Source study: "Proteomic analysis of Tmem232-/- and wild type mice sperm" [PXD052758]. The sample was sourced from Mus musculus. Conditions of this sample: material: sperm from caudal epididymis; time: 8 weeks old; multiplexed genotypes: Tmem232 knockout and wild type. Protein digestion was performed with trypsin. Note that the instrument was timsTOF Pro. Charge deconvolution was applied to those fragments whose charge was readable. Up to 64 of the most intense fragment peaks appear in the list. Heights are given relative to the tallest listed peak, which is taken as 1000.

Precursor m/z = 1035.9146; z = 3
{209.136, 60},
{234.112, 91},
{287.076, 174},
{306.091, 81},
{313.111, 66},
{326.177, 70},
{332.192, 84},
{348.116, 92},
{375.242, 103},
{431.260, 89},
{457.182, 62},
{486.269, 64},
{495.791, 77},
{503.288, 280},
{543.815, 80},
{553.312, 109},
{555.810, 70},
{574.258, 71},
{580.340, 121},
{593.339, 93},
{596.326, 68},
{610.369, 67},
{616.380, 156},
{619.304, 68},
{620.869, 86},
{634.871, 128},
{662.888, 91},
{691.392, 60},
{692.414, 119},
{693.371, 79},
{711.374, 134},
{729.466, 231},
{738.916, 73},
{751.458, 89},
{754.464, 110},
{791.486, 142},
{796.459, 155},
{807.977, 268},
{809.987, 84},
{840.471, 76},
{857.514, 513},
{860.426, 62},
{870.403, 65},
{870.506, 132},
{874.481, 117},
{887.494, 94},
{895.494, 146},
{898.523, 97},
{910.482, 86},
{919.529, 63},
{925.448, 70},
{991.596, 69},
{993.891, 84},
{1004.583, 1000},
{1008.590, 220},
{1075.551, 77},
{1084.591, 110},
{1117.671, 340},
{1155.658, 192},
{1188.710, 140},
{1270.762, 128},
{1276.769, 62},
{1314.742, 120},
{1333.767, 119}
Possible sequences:
#1 ASVGPWLLALFIFVVC(+57.02)GSAIFQIIQSIR [90%]
Modifications: carbamidomethylation on C16 | Elemental formula: C149H233N35O35S | Error: -0.9 ppm | Intensity explained: 46% | Backbone bonds with an ion: 12 of 27 | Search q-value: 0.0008 | Protein: Stress-associated endoplasmic reticulum protein 1 (Serp1, Q9Z1W5) | Location: 36-63 | Precursor neutral mass: 3104.722 Da | Order not fixed by the main ion series: A1-L7, L8-A9, I12-S18, S26-R28
Fragment matches:
375.242 y(3)
486.269 y(4)-NH3
503.288 y(4)
616.380 y(5)
693.371 b(7)-H2O
711.374 b(7)
729.466 y(6)
857.514 y(7)
895.494 b(9)
910.482 y(16)-H2O++
1004.583 y(8)
1008.590 b(10)
1117.671 y(9)
1155.658 b(11)
1188.710 y(10)
1314.742 y(12)-H2O